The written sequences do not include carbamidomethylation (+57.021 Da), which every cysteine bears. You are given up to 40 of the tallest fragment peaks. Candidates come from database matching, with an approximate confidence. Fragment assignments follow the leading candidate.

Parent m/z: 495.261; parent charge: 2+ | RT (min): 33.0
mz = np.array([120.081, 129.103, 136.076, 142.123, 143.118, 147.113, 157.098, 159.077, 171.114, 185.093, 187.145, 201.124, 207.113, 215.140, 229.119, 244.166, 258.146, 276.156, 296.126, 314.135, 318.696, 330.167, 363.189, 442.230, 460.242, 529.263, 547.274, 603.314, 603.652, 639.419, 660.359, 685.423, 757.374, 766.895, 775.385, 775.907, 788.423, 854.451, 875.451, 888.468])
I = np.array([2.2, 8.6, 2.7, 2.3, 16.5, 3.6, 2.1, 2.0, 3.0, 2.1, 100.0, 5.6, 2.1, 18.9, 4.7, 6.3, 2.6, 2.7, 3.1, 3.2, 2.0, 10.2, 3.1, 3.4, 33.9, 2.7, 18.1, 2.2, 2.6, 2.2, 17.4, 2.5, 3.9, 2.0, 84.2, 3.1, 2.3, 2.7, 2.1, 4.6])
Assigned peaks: 129.103 (y1-H2O); 147.113 (y1); 157.098 (internal SP-CO); 185.093 (internal SP); 187.145 (a2); 201.124 (internal LS); 215.140 (b2); 229.119 (internal LD); 258.146 (y2-H2O); 276.156 (y2); 296.126 (internal PSE-H2O); 314.135 (internal PSE); 330.167 (b3); 363.189 (y3); 442.230 (y4-H2O); 460.242 (y4); 529.263 (y5-H2O); 547.274 (y5); 660.359 (y6); 757.374 (y7-H2O); 775.385 (y7); 888.468 (y8)
Putative peptide: TLDLSPSEK (confident)
Modified residues: none
Formula: C42H72N10O17
Matched intensity: 85%
Backbone bonds with an ion: 8 of 8
Observed mass: 988.507 Da
Residues whose order the peaks leave open: none

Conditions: The sample was prepared from Homo sapiens. Peptide fragmentation: HCD.